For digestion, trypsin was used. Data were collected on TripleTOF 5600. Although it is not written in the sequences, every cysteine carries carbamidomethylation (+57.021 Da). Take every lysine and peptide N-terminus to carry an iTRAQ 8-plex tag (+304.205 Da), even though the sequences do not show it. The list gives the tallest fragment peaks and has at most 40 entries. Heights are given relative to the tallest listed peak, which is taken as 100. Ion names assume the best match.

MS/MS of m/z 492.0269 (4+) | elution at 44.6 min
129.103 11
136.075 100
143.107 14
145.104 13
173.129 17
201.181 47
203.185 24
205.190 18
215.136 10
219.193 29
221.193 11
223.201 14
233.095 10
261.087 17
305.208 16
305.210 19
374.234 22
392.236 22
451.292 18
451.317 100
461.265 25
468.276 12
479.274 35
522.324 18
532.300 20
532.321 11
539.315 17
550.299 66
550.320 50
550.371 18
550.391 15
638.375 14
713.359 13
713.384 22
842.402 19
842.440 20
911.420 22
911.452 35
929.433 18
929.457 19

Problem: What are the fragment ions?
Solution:
mz,ion
136.075,imm Y
451.292,a2+
451.317,y1+
461.265,b2-H2O+
479.274,b2+
522.324,a3+
532.300,b3-H2O+
550.320,b3+
550.391,y2+
713.384,b4+
842.440,b5+
911.452,b6-H2O+
929.457,b6+

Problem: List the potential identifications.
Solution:
  SSAYESLMEIVK, very strong

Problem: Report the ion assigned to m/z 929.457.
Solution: m/z: 929.457 | Ion: b6+ | Description: the first 6 residues (SSAYES), charge 1+